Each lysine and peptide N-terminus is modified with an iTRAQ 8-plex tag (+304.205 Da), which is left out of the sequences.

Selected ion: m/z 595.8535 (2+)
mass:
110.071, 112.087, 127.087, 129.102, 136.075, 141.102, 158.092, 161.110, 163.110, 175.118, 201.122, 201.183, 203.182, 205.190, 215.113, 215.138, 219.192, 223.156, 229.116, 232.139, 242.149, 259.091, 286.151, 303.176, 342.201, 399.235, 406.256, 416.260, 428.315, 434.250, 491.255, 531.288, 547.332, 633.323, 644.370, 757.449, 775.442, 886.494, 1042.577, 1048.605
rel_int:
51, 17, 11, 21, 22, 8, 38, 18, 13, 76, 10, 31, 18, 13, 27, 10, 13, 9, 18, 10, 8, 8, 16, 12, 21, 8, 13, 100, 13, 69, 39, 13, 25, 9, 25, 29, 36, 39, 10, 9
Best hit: EILDLAGR
Confidence: 0.99
Molecular formula: C45[13C]7H91N14[15N]O16
Theoretical neutral mass: 1189.6973 Da
Precursor mass error: -4.1 ppm
Share of listed intensity explained: 61%
Bonds covered: 7 of 7
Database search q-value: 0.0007
Source protein: Uncharacterized protein (PTTT1_LOCUS30059, A0A8J9S7S2)
Observed mass: 1189.692 Da
Order not fixed by the main ion series: none
Peak assignments:
416.260 → y4
175.118 → y1
434.250 → b1
158.092 → y1-NH3
775.442 → b4
757.449 → y7
215.113 → y2-NH3
547.332 → b2
644.370 → y6
342.201 → int. ILD
229.116 → int. LD
112.087 → R-NH3 immonium
286.151 → y3-NH3
406.256 → a1
531.288 → y5
303.176 → y3
232.139 → y2
201.122 → int. LD-CO
399.235 → y4-NH3
242.149 → int. LAG

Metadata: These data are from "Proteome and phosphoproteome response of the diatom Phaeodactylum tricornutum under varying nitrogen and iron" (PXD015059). Sample species: Phaeodactylum tricornutum. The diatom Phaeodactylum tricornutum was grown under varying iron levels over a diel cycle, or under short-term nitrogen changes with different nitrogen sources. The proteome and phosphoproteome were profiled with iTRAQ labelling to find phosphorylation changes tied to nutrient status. Conditions of this sample: material: cells. Digested with trypsin. Measurements were performed with LTQ Orbitrap Velos as the instrument.